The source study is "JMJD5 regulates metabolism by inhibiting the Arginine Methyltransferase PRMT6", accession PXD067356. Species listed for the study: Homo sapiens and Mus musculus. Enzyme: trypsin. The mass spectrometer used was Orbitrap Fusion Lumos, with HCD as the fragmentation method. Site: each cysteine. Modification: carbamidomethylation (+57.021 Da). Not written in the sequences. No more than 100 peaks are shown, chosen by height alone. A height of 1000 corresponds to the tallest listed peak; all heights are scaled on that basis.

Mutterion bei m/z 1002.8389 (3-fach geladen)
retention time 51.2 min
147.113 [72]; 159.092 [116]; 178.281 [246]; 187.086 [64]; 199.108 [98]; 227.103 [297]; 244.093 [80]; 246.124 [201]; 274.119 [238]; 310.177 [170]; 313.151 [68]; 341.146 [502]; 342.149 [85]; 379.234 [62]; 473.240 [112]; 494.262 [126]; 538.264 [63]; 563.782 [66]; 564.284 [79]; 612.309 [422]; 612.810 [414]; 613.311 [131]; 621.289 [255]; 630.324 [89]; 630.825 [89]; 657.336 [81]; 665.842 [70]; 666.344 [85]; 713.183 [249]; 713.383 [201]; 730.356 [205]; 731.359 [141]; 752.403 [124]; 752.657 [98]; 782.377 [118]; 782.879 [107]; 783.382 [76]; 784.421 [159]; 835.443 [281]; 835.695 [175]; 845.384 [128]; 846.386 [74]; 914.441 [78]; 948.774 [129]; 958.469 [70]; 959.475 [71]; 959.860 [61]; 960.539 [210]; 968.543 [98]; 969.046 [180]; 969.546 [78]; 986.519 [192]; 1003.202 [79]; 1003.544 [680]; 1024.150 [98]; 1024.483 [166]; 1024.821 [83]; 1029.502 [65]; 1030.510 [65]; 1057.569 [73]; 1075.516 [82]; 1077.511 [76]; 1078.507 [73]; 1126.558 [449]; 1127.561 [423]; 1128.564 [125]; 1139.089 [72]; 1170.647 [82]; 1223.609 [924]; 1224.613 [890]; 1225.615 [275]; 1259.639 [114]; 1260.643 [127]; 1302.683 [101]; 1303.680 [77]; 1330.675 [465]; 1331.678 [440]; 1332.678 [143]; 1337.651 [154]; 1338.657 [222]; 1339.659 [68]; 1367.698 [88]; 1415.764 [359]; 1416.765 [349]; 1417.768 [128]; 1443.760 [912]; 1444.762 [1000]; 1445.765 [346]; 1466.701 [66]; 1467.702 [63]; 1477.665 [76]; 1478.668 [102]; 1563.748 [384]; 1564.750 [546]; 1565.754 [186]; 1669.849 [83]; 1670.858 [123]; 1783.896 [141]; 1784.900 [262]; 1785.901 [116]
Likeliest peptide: SWNETLTSRLAALPENPPAIDWAYYK (prob. 0.99)
Modifications: none
Elemental formula: C139H204N34O41
Monoisotopic mass: 3005.4923 Da
Precursor error: +0.8 ppm
Bonds covered: 16 of 25
Measured neutral mass: 3005.495 Da
Stretches of unproven order: S1-W2, N3-R9, L10-A11, W22-A23
Annotated peaks: y1 +K 147.113, y2 +Y 310.177, y3 +Y 473.240, y5 +WA 730.356, y6 +D 845.384, y7 +I 958.469, y8 +A 1029.502, y9 +P 1126.558, y9++ 563.782, y10 +P 1223.609, y10++ 612.309, y11 +N 1337.651, y12 +E 1466.701, y13 +P 1563.748, y13++ 782.377, b2 +SW 274.119, b9 1075.516, b9++ 538.264, b11 +LA 1259.639, b11++ 630.324, b12 +A 1330.675, b12++ 665.842, b13 +L 1443.760, b15 +PE 1669.849, b16 +N 1783.896, b21++ 1139.089, b13-H2O++ 713.383, a2 246.124, a12 1302.683, a13 1415.764, int. PE-CO 199.108, int. PE 227.103, int. NE 244.093, int. PEN 341.146, int. PPAI 379.234, int. PPAID 494.262, imm W 159.092, int. PEN isotope 342.149, y9++ isotope 564.284, y10++ isotope 612.810, y10++ 2nd isotope 613.311, b11++ isotope 630.825, b12++ isotope 666.344, y5 isotope 731.359, y13++ isotope 782.879, y13++ 2nd isotope 783.382, y6 isotope 846.386, y7 isotope 959.475, y8 isotope 1030.510, y9 isotope 1127.561, y9 2nd isotope 1128.564, y10 isotope 1224.613, y10 2nd isotope 1225.615, b11 isotope 1260.643, a12 isotope 1303.680, b12 isotope 1331.678, b12 2nd isotope 1332.678, y11 isotope 1338.657, y11 2nd isotope 1339.659, a13 isotope 1416.765, a13 2nd isotope 1417.768, b13 isotope 1444.762, b13 2nd isotope 1445.765, y12 isotope 1467.702, y13 isotope 1564.750, y13 2nd isotope 1565.754, b15 isotope 1670.858, b16 isotope 1784.900, b16 2nd isotope 1785.901